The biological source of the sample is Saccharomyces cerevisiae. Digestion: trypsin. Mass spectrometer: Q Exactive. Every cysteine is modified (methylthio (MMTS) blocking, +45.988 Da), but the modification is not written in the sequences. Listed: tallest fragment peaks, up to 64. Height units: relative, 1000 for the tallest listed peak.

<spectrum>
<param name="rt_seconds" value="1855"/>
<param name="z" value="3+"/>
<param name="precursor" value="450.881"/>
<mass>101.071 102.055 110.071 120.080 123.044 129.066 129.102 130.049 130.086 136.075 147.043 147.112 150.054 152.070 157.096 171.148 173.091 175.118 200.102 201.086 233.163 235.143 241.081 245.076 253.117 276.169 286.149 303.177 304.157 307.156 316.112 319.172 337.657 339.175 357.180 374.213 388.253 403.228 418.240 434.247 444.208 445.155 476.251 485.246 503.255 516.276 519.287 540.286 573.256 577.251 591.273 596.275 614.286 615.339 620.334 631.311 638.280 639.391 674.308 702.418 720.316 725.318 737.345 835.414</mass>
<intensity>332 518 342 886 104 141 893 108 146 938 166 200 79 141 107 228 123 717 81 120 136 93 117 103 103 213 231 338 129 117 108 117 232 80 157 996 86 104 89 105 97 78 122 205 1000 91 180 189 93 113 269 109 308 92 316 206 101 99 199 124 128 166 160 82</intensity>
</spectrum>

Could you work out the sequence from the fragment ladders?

The precursor at m/z 450.881, charge 3+, has a neutral mass of 1349.621 Da.

y series, C-terminal residue first, counted from water plus a proton (19.018):
y1 175.118: +156.100 = R
y2 303.177: +128.059 = Q
y3 374.213: +71.036 = A
y4 503.255: +129.042 = E
y5 631.311: +128.056 = Q
Final y -> MH+: 719.32 = an unassigned stretch

Reading from the N-terminal end, the b series starts at a proton (1.007):
b2 276.169: +275.162 = a mass that would fit F + K
b4 476.251: +200.082 = a mass that would fit A + E
b5 591.273: +115.022 = D
b6 720.316: +129.043 = E

So far the sequence reads (275.162 Da)(200.082 Da)DEQEAQR, with masses in place of the unread parts.

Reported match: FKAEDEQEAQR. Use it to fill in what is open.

The gap of 275.162 is FK, calculated 275.163.
The gap of 200.082 is AE, calculated 200.080.
Whole peptide: calculated 1349.621 Da, measured 1349.621.

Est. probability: 0.99
What each peak is: {"101.071": "Q immonium", "102.055": "E immonium", "120.080": "F immonium", "173.091": "AE-CO internal", "175.118": "y1", "200.102": "AQ internal", "201.086": "AE internal", "245.076": "ED internal", "276.169": "b2", "286.149": "y2-NH3", "303.177": "y2", "307.156": "y5-H2O^2+", "316.112": "AED internal", "374.213": "y3", "444.208": "KAED internal", "445.155": "AEDE internal", "476.251": "b4", "485.246": "y4-H2O", "503.255": "y4", "591.273": "b5", "614.286": "y5-NH3", "631.311": "y5", "720.316": "b6"}